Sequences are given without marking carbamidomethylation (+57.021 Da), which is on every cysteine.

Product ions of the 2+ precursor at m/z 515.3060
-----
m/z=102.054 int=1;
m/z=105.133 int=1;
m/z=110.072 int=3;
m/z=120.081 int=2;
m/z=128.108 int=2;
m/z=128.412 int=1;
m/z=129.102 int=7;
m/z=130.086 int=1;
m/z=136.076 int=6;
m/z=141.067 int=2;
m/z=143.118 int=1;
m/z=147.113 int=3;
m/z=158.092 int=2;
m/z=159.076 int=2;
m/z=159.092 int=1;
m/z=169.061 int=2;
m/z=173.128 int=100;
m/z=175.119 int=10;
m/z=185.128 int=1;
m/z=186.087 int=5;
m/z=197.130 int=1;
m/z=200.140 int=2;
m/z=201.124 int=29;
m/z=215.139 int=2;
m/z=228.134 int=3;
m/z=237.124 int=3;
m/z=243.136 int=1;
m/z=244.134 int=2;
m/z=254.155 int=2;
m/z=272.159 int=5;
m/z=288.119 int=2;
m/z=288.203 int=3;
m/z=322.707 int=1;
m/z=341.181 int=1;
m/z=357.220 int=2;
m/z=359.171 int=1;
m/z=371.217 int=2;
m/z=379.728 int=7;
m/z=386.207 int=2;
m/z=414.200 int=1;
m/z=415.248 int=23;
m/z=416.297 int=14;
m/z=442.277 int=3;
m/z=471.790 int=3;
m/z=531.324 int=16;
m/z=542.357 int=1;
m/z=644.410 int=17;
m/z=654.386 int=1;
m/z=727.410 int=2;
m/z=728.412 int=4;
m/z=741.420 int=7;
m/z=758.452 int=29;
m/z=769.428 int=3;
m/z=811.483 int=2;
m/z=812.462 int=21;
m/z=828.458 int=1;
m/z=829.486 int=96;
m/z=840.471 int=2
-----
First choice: SIANLDKLR - very high
Modifications: none | Theoretical neutral mass: 1028.5978 Da | Mass error: -0.4 ppm | Share of listed intensity explained: 85% | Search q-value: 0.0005 | From protein: Succinate dehydrogenase [ubiquinone] flavoprotein subunit, mitochondrial (SDH1, Q00711) | Position in protein: 485-493 | Protein's organism: Saccharomyces cerevisiae | Stretches of unproven order: none
Peak annotations:
-----
m/z=102.054 int=1 id=?;
m/z=105.133 int=1 id=?;
m/z=110.072 int=3 id=?;
m/z=120.081 int=2 id=?;
m/z=128.108 int=2 id=?;
m/z=128.412 int=1 id=?;
m/z=129.102 int=7 id=?;
m/z=130.086 int=1 id=?;
m/z=136.076 int=6 id=?;
m/z=141.067 int=2 id=?;
m/z=143.118 int=1 id=?;
m/z=147.113 int=3 id=?;
m/z=158.092 int=2 id=y1-NH3;
m/z=159.076 int=2 id=?;
m/z=159.092 int=1 id=?;
m/z=169.061 int=2 id=?;
m/z=173.128 int=100 id=a2;
m/z=175.119 int=10 id=y1;
m/z=185.128 int=1 id=int(IA);
m/z=186.087 int=5 id=int(AN);
m/z=197.130 int=1 id=?;
m/z=200.140 int=2 id=int(NL-CO);
m/z=201.124 int=29 id=b2;
m/z=215.139 int=2 id=?;
m/z=228.134 int=3 id=int(NL);
m/z=237.124 int=3 id=?;
m/z=243.136 int=1 id=?;
m/z=244.134 int=2 id=?;
m/z=254.155 int=2 id=?;
m/z=272.159 int=5 id=b3;
m/z=288.119 int=2 id=?;
m/z=288.203 int=3 id=y2;
m/z=322.707 int=1 id=y5++;
m/z=341.181 int=1 id=?;
m/z=357.220 int=2 id=?;
m/z=359.171 int=1 id=?;
m/z=371.217 int=2 id=y6-NH3++;
m/z=379.728 int=7 id=y6++;
m/z=386.207 int=2 id=b4;
m/z=414.200 int=1 id=int(ANLD);
m/z=415.248 int=23 id=y7++;
m/z=416.297 int=14 id=y3;
m/z=442.277 int=3 id=?;
m/z=471.790 int=3 id=y8++;
m/z=531.324 int=16 id=y4;
m/z=542.357 int=1 id=?;
m/z=644.410 int=17 id=y5;
m/z=654.386 int=1 id=?;
m/z=727.410 int=2 id=?;
m/z=728.412 int=4 id=?;
m/z=741.420 int=7 id=y6-NH3;
m/z=758.452 int=29 id=y6;
m/z=769.428 int=3 id=?;
m/z=811.483 int=2 id=y7-H2O;
m/z=812.462 int=21 id=y7-NH3;
m/z=828.458 int=1 id=?;
m/z=829.486 int=96 id=y7;
m/z=840.471 int=2 id=?
-----

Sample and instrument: The specimen is from Saccharomyces cerevisiae. The sample: material: mitochondria. The protease used was trypsin. Data were collected on Orbitrap Exploris 480.